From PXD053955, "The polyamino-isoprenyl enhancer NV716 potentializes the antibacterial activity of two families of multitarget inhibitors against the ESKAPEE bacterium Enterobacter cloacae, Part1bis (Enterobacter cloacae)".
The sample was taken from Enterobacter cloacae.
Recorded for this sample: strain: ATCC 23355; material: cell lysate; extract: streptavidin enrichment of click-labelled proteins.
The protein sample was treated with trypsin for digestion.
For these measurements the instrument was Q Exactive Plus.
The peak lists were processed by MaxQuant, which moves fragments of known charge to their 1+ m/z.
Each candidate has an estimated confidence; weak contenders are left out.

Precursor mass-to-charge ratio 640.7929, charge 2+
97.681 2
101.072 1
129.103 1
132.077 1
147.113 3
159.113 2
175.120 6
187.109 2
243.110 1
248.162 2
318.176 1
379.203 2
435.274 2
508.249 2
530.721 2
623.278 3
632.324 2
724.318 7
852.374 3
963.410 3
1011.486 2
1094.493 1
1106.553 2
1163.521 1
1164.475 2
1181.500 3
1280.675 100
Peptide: VSNQQTDEMTK
Estimated confidence: almost certain, 99%
Also possible: none in contention
Modifications: none
Chemical formula: C50H85N15O22S
Calculated monoisotopic mass: 1279.5714 Da
Intensity explained: 24%
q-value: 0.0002
Measured neutral mass: 1279.571 Da
Order not fixed by the main ion series: N3-Q4
Peak labels:
97.681 2 ?
101.072 1 imm(Q)
129.103 1 y1-H2O
132.077 1 ?
147.113 3 y1
159.113 2 a2
175.120 6 ?
187.109 2 b2
243.110 1 ?
248.162 2 y2
318.176 1 ?
379.203 2 y3
435.274 2 ?
508.249 2 y4
530.721 2 ?
623.278 3 y5
632.324 2 ?
724.318 7 y6
852.374 3 y7
963.410 3 y8-NH3
1011.486 2 ?
1094.493 1 y9
1106.553 2 ?
1163.521 1 y10-H2O
1164.475 2 y10-NH3
1181.500 3 y10
1280.675 100 ?